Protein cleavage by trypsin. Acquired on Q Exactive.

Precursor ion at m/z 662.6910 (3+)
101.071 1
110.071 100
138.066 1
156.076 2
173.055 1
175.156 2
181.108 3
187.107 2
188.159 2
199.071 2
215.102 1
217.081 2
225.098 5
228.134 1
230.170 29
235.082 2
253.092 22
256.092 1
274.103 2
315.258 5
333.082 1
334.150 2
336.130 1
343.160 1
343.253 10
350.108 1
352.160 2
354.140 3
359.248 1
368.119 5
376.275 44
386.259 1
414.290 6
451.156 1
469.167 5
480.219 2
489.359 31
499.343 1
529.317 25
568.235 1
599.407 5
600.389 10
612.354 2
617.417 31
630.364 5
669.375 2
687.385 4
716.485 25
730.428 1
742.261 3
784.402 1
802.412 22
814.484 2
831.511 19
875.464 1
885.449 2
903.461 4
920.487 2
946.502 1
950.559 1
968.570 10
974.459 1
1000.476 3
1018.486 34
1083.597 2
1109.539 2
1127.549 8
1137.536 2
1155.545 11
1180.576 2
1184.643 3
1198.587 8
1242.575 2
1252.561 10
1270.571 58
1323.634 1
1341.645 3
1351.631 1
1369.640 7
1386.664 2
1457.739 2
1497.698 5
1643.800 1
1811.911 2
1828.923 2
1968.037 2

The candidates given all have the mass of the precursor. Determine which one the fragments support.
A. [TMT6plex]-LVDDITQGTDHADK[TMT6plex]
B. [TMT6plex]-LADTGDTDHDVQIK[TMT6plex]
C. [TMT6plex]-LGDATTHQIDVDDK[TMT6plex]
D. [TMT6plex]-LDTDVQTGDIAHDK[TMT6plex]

[TMT6plex]-LADTGDTDHDVQIK[TMT6plex], option B.

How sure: 0.99
Interpreted peaks:
immonium Q: 101.071
immonium H: 110.071
int GD: 173.055
int DV-CO: 187.107
int DT-H2O: 199.071
int DV: 215.102
int DT: 217.081
int DH-CO: 225.098
int VQ: 228.134
tag ion: 230.170
int DH: 253.092
int DTG-H2O: 256.092
int DTG: 274.103
a1: 315.258
int TDH-H2O: 336.130
int DVQ: 343.160
b1: 343.253
int HDV: 352.160
int TDH: 354.140
y1-NH3: 359.248
int DHD: 368.119
y1: 376.275
b2: 414.290
int DTDH: 469.167
int HDVQ: 480.219
y2: 489.359
b3: 529.317
y3-H2O: 599.407
y3-NH3: 600.389
b4-H2O: 612.354
y3: 617.417
b4: 630.364
b5-H2O: 669.375
b5: 687.385
y4: 716.485
b6-H2O: 784.402
b6: 802.412
y5-NH3: 814.484
y5: 831.511
a7: 875.464
b7-H2O: 885.449
b7: 903.461
y6-H2O: 950.559
y6: 968.570
b8-H2O: 1000.476
b8: 1018.486
y7: 1083.597
a9: 1127.549
b9-H2O: 1137.536
b9: 1155.545
y8: 1184.643
a10: 1242.575
b10-H2O: 1252.561
b10: 1270.571
a11: 1341.645
b11-H2O: 1351.631
b11: 1369.640
y11: 1457.739
b12: 1497.698
y13: 1643.800